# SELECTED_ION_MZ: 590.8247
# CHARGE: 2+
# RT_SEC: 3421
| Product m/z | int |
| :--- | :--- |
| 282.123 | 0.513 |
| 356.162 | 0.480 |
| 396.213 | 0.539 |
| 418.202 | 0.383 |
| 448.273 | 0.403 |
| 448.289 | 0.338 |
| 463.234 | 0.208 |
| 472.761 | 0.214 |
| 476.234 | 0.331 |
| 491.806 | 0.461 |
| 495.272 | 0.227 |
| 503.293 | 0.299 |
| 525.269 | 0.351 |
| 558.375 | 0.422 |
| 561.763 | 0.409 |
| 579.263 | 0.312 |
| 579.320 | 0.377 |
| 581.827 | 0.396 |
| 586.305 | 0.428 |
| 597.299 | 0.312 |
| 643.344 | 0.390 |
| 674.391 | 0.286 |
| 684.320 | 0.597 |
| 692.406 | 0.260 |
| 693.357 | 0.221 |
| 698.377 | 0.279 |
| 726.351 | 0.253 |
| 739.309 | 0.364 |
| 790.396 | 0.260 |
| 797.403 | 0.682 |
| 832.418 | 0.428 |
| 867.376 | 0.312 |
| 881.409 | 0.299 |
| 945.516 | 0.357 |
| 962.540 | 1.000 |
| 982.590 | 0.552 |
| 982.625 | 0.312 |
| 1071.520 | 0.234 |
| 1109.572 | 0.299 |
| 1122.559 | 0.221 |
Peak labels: 448.273 is y(4) | 472.761 is y(9)-H2O++ | 579.320 is y(5) | 581.827 is precursor-H2O++ | 674.391 is y(6)-H2O | 692.406 is y(6) | 945.516 is y(9)-NH3 | 962.540 is y(9)
Interpretation: AFNGVIMVTTK (90%)
Mods: none; Molecular formula: C53H89N13O15S; Mass error: +2.3 ppm; Intensity explained: 22%; Cleavages seen: 4 of 10; From protein: TonB-linked outer membrane protein, SusC/RagA family (SAMN05444388_11728, A0A1M5VF23); Measured neutral mass: 1179.635 Da

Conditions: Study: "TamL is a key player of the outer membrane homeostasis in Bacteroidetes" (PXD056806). Sample source (organism): Flavobacterium johnsoniae. Conditions of this sample: medium: CYE medium. Peptides were generated by digestion with trypsin. Data were collected on timsTOF Pro.